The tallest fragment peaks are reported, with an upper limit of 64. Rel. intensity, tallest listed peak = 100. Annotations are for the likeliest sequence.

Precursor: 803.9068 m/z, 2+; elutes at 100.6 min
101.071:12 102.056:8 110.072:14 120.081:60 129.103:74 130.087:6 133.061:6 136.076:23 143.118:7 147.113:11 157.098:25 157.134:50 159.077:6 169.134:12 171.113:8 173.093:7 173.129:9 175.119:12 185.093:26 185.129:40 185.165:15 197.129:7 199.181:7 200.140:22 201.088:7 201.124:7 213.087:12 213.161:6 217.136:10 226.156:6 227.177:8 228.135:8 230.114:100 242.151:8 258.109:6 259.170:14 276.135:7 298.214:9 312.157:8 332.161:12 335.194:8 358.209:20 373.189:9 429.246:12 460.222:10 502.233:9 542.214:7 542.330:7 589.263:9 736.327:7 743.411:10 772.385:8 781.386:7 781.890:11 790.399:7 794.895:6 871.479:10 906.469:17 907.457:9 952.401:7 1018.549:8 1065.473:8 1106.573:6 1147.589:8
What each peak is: 101.07 (Imm-Q); 102.06 (Imm-E); 120.08 (Imm-F); 133.06 (y1); 157.10 (a2); 185.09 (b2); 213.09 (y2-NH3); 230.11 (y2); 298.21 (int. LLA); 332.16 (b3); 358.21 (y3); 373.19 (int. PFQ); 429.25 (y4); 460.22 (b4); 502.23 (int. PFQE); 542.33 (y5); 589.26 (b5); 736.33 (b6); 794.90 (parent-H2O(2+)); 871.48 (y8); 952.40 (b8); 1018.55 (y9); 1065.47 (b9); 1147.59 (y10)
Top hit: SPFQEFTDLLAKPN
Confidence: 0.99
Modified residues: none
Calculated mass: 1605.8039 Da
Bonds covered: 11 of 13
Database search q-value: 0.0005
Termini: one end was not made by the enzyme
Order not fixed by the main ion series: S1-P2, T7-D8

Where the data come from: The sample is from Marchantia polymorpha. The study sets up miniTurbo-based proximity biotin labelling in the liverwort Marchantia polymorpha, using the plasma membrane SNARE proteins MpSYP12A and MpSYP13B as baits. Streptavidin pulldowns are compared with a Myc co-immunoprecipitation approach to identify candidate interactors of each SNARE. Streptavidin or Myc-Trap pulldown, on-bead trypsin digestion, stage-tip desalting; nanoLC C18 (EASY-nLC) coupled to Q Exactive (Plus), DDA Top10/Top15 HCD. The digest was prepared with trypsin. Which instrument and fragmentation? Q Exactive and HCD.